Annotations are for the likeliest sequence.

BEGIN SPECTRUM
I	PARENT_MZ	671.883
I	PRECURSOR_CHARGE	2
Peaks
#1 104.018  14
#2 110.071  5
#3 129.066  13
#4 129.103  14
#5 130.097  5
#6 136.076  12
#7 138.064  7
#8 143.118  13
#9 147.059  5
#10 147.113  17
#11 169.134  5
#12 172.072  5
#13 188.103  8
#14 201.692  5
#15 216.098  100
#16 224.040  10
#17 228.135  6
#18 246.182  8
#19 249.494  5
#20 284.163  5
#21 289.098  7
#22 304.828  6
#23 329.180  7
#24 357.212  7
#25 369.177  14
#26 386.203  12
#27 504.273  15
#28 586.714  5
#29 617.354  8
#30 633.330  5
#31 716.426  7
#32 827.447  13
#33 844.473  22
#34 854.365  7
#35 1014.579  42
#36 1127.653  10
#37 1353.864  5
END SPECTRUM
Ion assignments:
147.113	y1
246.182	y2
504.273	y4
617.354	y5
716.426	y6
844.473	y7
1014.579	y9
1127.653	y10
216.098	b2
329.180	b3
386.203	b4
129.103	y1-H2O
357.212	y3-H2O
827.447	y7-NH3
369.177	b4-NH3
188.103	a2
228.135	internal-NL
Best candidate: TNLGIQVIEEVK
Est. probability: 0.99
PTMs: none; Formula: C59H103N15O20; Intensity explained: 68%; Backbone bonds with an ion: 9 of 11; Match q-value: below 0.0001; Protein: Sporulation initiation inhibitor protein Soj (soj, P37522); Location: 190-201; Species: Bacillus subtilis; Observed mass: 1341.751 Da; Stretches of unproven order: T1-N2

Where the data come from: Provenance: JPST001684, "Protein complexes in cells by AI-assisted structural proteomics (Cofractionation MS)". Species sampled: Bacillus subtilis subsp. subtilis str. 168. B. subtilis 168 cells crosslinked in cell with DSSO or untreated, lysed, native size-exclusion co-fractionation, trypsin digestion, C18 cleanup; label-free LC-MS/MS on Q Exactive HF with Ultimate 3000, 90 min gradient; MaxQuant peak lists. The digesting enzyme was trypsin.